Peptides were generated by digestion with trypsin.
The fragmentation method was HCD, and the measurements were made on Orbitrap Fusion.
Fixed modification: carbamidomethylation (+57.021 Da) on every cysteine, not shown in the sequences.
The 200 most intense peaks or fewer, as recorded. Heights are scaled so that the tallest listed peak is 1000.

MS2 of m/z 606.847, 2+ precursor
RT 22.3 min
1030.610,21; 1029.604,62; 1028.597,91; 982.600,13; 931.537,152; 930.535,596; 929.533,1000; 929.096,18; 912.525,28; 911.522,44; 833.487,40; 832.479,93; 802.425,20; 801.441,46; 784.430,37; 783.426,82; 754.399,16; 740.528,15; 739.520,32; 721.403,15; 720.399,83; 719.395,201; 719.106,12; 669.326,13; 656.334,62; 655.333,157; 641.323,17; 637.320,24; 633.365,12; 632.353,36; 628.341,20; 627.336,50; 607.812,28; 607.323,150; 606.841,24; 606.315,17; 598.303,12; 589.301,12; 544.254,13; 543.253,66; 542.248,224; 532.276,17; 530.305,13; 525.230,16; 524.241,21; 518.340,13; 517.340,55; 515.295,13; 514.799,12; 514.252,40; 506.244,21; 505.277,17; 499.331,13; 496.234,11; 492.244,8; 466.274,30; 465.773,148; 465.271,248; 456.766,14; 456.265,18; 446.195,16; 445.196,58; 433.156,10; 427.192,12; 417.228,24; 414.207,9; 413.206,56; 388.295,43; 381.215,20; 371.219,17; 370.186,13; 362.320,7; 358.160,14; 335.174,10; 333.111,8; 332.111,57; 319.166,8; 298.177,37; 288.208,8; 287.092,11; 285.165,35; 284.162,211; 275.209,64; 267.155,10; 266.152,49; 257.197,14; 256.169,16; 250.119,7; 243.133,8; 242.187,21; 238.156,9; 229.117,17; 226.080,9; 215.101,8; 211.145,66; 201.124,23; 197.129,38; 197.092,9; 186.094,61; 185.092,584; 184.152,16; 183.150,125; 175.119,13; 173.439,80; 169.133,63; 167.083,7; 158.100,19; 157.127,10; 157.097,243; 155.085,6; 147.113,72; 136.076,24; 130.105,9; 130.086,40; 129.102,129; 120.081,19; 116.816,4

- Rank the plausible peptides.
  SPVPISDEIKK
Conf.: 99%
Other possibilities: -

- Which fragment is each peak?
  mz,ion
129.102,y1-H2O
130.086,y1-NH3
130.105,y1-H2O 13C
147.113,y1
157.097,a2
158.100,a2 13C
167.083,b2-H2O
169.133,internal PV-CO
183.150,internal PI-CO
184.152,internal PI-CO 13C
185.092,b2
186.094,b2 13C
197.129,internal PV
201.124,internal IS
211.145,internal PI
242.187,internal IK
243.133,internal EI
256.169,a3
257.197,y2-H2O
266.152,b3-H2O
267.155,b3-H2O 13C
275.209,y2
284.162,b3
285.165,b3 13C
298.177,internal PIS
332.111,internal SDE
333.111,internal SDE 13C
358.160,internal DEI
381.215,b4
388.295,y3
413.206,internal PISD
414.207,internal PISD 13C
445.196,internal ISDE
456.265,y8-H2O(2+)
456.766,y8-H2O(2+) 13C
465.271,y8(2+)
465.773,y8(2+) 13C
466.274,y8(2+) 13C2
499.331,y4-H2O
514.799,y9(2+)
517.340,y4
518.340,y4 13C
542.248,internal PISDE
543.253,internal PISDE 13C
544.254,internal PISDE 13C2
655.333,internal PISDEI
656.334,internal PISDEI 13C
719.395,y6
720.399,y6 13C
721.403,y6 13C2
832.479,y7
833.487,y7 13C
911.522,y8-H2O
912.525,y8-H2O 13C
929.533,y8
930.535,y8 13C
931.537,y8 13C2
1028.597,y9
1029.604,y9 13C
1030.610,y9 13C2

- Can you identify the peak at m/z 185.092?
  The identity of the m/z 185.092 peak is b2: the first 2 residues (SP), charge 1+.

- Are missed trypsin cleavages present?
  Yes, 1: after K10.